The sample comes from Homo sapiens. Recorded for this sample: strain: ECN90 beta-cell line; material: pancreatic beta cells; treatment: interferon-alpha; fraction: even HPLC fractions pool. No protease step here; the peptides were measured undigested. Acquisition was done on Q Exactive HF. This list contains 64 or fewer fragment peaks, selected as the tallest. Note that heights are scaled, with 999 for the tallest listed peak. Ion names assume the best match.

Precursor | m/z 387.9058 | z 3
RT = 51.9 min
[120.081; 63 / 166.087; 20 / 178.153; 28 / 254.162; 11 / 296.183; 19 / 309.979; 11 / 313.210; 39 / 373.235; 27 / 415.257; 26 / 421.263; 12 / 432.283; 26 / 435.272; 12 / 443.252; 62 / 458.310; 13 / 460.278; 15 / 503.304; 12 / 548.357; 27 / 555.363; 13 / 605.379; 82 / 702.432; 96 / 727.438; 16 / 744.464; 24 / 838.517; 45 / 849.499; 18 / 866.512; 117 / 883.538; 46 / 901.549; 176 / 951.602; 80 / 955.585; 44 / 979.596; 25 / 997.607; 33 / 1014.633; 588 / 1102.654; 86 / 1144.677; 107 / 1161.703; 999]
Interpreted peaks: 166.087 y1, 435.272 y3, 548.357 y4, 605.379 y5, 702.432 y6, 849.499 y7, 503.304 y8(2+), 313.210 b2, 460.278 b3, 727.438 b6, 883.538 b7, 296.183 b2-NH3, 443.252 b3-NH3, 866.512 b7-NH3, 979.596 b8-NH3, 432.283 a3, 1161.703 parent, 120.081 imm F
Potential peptides:
1) RRFPGLRLF | 99%
PTMs: none | Molecular formula: C55H88N18O10 | Monoisotopic mass: 1160.6931 Da | Mass error: +2.1 ppm | Intensity explained: 56% | Cleavages seen: 8 of 8 | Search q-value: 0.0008 | Taxon: Homo sapiens